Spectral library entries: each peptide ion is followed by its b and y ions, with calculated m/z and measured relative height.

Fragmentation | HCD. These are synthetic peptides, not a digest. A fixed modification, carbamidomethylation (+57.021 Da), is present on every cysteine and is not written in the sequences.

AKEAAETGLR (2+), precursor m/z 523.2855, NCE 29
[175.12, 6] y(1); [200.14, 31] b(2); [329.18, 16] b(3)
[345.22, 3] y(3); [400.22, 7] b(4); [446.27, 12] y(4)
[471.26, 5] b(5); [487.77, 22] y(9)++; [575.31, 15] y(5)
[600.30, 1] b(6); [646.35, 28] y(6); [701.35, 1] b(7)
[717.39, 49] y(7); [846.43, 100] y(8)

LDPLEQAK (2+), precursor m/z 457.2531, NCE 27
[229.12, 13] b(2); [343.20, 100] y(6)++; [346.21, 2] y(3)
[400.71, 2] y(7)++; [475.25, 7] y(4); [588.34, 6] y(5)
[685.39, 31] y(6); [800.41, 3] y(7)

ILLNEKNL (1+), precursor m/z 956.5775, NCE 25
[227.18, 30] b(2); [246.14, 7] y(2); [340.26, 11] b(3)
[374.24, 84] y(3); [454.30, 30] b(4); [503.28, 33] y(4)
[583.34, 83] b(5); [617.33, 52] y(5); [711.44, 77] b(6)
[730.41, 62] y(6); [825.48, 100] b(7); [843.49, 19] y(7)

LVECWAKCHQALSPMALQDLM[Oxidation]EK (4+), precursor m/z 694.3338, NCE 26
[147.11, 2] y(1); [213.16, 8] b(2); [276.16, 4] y(2)
[342.20, 3] b(3); [390.18, 11] y(6)++; [423.19, 12] y(3)
[446.73, 17] y(7)++; [482.24, 2] y(8)++; [502.23, 3] b(4)
[528.59, 3] b(13)+++; [536.27, 17] y(4); [560.94, 11] b(14)+++
[596.29, 4] y(10)++; [628.30, 6] b(16)+++; [651.30, 61] y(5)
[656.80, 3] b(10)++; [692.32, 6] b(11)++; [748.86, 12] b(12)++
[759.35, 4] b(6); [779.36, 71] y(6); [792.38, 67] b(13)++
[840.90, 3] b(14)++; [887.44, 2] b(7); [892.44, 30] y(7)
[906.42, 67] b(15)++; [941.94, 100] b(16)++; [963.48, 22] y(8)
[998.48, 15] b(17)++; [1094.52, 2] y(9); [1120.03, 3] b(19)++
[1383.63, 2] b(11); [1496.71, 3] b(12)